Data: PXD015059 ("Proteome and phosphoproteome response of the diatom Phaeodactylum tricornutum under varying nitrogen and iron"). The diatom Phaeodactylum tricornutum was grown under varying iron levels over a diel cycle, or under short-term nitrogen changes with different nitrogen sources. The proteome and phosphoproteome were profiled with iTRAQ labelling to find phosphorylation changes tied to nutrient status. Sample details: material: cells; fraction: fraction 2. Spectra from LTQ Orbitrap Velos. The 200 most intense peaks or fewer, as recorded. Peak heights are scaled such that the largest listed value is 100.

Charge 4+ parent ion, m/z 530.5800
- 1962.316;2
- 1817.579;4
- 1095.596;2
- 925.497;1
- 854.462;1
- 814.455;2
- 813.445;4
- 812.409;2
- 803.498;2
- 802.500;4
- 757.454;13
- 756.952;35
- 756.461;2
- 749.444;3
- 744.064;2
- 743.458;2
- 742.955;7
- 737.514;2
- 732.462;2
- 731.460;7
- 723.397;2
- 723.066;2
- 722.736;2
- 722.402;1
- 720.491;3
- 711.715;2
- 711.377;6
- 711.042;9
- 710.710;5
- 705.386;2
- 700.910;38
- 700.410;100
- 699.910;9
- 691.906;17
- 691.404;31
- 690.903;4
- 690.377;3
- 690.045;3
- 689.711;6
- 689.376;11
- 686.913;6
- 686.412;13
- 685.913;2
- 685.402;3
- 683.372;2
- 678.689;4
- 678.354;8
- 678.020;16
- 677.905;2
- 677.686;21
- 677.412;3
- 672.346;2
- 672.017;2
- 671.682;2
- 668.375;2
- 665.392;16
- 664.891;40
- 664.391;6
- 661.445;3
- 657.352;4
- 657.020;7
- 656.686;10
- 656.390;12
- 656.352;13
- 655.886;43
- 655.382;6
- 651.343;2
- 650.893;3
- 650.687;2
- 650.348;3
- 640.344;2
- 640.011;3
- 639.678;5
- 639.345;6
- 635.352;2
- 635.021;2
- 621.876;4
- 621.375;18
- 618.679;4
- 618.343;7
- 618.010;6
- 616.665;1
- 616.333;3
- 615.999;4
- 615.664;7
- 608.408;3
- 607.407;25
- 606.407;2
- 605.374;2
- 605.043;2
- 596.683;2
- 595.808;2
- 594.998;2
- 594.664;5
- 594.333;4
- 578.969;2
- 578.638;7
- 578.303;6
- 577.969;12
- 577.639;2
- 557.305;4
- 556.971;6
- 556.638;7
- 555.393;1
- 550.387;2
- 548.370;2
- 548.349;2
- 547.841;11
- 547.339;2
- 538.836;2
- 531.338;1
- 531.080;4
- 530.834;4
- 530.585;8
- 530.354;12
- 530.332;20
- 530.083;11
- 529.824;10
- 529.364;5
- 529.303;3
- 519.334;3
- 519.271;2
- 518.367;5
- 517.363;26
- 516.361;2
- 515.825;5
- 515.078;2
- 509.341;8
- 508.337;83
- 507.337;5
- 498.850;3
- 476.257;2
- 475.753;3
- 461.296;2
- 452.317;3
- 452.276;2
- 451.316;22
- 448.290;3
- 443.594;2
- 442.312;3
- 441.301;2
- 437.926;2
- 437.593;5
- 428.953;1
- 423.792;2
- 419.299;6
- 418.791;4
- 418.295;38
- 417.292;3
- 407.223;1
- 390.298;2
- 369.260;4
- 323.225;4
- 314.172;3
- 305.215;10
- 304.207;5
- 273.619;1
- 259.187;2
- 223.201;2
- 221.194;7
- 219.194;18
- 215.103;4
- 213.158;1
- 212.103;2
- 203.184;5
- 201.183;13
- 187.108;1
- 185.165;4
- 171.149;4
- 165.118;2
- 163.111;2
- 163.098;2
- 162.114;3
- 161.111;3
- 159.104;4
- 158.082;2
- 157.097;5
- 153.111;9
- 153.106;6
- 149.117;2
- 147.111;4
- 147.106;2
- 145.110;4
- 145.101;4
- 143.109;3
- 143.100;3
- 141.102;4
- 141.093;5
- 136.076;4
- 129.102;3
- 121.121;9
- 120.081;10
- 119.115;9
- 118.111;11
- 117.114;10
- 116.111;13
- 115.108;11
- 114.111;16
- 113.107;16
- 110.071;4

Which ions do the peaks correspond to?
y1 +K[iTRAQ8plex] at 451.32, y2 +G at 508.34, y3 +V at 607.41, y3^2+ at 304.21, y4 +L at 720.49, b1 +[iTRAQ8plex]-K[iTRAQ8plex] at 737.51, b1^2+ at 369.26, b2^2+ +V at 418.79, b5^2+ +GGS at 519.33, b6^2+ +G at 547.84, b7^2+ +F at 621.38, b8^2+ +S at 664.89, b9^2+ +A at 700.41, b10^2+ +L at 756.95, b6-H2O^2+ at 538.84, b8-H2O^2+ at 655.89, b9-H2O^2+ at 691.40, precursor^4+ at 530.59, VG-CO internal at 129.10, VG internal at 157.10, LV-CO internal at 185.17, LV internal at 213.16, whole tag at 305.22, tag reporter at 113.11, tag reporter at 114.11, tag reporter at 115.11, tag reporter at 116.11, tag reporter at 117.11, tag reporter at 118.11, tag reporter at 119.12, tag reporter at 121.12, y1 13C at 452.32, y2 13C at 509.34, precursor^4+ 13C at 530.83, precursor^4+ 13C2 at 531.08, precursor^4+ 13C3 at 531.34, b6^2+ 13C at 548.35, y3 13C at 608.41, b7^2+ 13C at 621.88, b8-H2O^2+ 13C at 656.39, b8^2+ 13C at 665.39, b9-H2O^2+ 13C at 691.91, b9^2+ 13C at 700.91, b10^2+ 13C at 757.45

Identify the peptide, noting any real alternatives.
1) [iTRAQ8plex]-K[iTRAQ8plex]VGGSGFSALVGK[iTRAQ8plex], 0.99

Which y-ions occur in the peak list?
y1, y2, y3 and y4.

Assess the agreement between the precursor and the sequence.
The expected m/z is 530.5805, making the error -0.9 ppm.

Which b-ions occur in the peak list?
b1, b2, b5, b6, b7, b8, b9 and b10.

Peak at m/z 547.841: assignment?
The signal at m/z 547.841 is annotated b6^2+: the first 6 residues (KVGGSG), charge 2+.